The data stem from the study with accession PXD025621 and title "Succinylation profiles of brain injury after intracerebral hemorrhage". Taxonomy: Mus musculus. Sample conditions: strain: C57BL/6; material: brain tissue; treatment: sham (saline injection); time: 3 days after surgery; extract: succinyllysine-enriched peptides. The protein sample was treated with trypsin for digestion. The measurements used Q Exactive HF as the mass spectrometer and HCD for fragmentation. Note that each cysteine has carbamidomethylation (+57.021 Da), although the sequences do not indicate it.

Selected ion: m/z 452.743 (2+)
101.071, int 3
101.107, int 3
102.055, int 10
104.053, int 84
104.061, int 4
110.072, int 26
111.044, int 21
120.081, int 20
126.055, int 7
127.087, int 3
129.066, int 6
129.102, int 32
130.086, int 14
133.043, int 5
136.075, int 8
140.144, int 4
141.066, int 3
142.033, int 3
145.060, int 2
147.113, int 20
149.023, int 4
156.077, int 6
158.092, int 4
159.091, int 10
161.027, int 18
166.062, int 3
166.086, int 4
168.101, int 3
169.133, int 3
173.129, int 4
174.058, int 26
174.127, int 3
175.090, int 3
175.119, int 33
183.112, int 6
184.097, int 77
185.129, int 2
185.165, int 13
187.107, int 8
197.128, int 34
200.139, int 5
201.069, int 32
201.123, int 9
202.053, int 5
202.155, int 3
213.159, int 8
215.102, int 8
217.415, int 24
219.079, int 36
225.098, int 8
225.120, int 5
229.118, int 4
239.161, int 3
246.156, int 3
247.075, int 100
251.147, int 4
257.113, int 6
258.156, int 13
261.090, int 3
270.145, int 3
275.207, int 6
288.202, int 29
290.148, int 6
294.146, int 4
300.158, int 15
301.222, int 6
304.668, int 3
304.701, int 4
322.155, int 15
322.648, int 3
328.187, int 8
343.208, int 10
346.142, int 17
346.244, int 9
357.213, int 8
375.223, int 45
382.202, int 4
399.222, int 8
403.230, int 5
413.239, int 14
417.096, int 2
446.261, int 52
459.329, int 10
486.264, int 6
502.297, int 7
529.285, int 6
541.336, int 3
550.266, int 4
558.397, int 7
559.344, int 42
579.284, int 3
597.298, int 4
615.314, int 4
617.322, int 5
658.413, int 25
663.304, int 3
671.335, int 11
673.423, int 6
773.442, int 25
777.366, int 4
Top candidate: MDVLAK[Succinyl]K (0.99)
Theoretical neutral mass: 903.4736 Da
Explained intensity: 42%
Taxon: Mus musculus
Observed mass: 903.471 Da
Peaks accounted for: 101.107 [immonium K] | 104.053 [immonium M] | 129.102 [y1-H2O] | 130.086 [y1-NH3] | 147.113 [y1] | 219.079 [a2] | 247.075 [b2] | 328.187 [int. DVL] | 346.142 [b3] | 357.213 [y2-H2O] | 375.223 [y2] | 399.222 [int. DVLA] | 413.239 [int. LAK[Succinyl]] | 446.261 [y3] | 541.336 [y4-H2O] | 559.344 [y4] | 658.413 [y5] | 773.442 [y6]